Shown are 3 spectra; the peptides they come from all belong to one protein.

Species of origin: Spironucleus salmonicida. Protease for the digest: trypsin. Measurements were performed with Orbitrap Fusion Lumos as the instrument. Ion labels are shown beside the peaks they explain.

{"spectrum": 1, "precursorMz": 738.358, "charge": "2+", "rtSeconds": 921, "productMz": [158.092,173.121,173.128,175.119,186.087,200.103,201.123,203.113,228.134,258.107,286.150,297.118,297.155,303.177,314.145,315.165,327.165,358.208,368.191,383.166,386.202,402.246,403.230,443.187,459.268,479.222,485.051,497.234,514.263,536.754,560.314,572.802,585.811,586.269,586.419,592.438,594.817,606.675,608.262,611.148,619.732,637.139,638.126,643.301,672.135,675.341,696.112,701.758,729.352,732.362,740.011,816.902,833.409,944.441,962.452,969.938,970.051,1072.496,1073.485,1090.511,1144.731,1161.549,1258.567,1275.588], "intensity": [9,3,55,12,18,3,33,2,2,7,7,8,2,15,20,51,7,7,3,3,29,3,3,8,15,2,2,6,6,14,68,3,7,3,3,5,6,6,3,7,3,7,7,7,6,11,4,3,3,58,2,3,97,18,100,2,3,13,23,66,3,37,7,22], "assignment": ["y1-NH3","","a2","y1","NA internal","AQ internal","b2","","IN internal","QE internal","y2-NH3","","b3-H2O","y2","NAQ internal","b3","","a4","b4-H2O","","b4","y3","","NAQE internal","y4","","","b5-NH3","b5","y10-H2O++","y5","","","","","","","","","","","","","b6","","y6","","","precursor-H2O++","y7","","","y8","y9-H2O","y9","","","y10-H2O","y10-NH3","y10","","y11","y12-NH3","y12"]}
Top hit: SINAQETGDTGVQR 99%

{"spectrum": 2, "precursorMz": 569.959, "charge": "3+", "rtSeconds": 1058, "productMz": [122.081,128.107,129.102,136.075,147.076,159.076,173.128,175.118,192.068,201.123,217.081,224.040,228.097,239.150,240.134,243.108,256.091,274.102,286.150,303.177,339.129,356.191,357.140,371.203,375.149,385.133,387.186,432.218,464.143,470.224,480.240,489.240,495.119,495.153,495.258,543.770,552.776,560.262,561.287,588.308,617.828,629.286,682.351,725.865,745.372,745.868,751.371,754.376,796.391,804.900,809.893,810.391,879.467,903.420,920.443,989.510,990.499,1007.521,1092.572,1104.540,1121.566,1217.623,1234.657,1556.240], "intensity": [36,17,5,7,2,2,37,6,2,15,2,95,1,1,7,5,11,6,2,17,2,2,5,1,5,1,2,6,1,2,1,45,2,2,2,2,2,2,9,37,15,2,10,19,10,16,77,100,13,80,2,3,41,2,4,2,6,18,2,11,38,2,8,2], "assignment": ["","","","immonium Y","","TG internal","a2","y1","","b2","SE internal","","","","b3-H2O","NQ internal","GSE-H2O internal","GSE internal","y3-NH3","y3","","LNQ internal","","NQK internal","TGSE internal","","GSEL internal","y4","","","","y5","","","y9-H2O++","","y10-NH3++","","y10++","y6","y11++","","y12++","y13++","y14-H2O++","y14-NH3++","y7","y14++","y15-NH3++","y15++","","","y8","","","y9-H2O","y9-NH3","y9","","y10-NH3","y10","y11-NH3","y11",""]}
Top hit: VTGSELNQKYVGEGAR 99%

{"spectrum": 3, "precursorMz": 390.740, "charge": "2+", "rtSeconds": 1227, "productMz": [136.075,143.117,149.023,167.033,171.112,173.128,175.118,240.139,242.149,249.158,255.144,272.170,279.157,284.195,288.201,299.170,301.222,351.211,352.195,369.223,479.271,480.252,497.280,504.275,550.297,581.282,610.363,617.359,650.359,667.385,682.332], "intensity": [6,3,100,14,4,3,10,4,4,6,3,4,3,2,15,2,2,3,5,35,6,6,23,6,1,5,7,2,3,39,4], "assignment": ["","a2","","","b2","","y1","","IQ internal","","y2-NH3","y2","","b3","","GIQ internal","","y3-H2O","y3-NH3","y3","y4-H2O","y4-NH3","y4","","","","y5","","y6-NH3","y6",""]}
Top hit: LGIQPPR 99%

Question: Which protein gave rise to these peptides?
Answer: 26S protease regulatory subunit 7 (SS50377_18180, V6LF52).

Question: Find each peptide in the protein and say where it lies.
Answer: LGIQPPR (178-184), VTGSELNQKYVGEGAR (214-229), SINAQETGDTGVQR (259-272).

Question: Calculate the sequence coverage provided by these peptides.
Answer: Out of 410 residues, 37; that is 9%.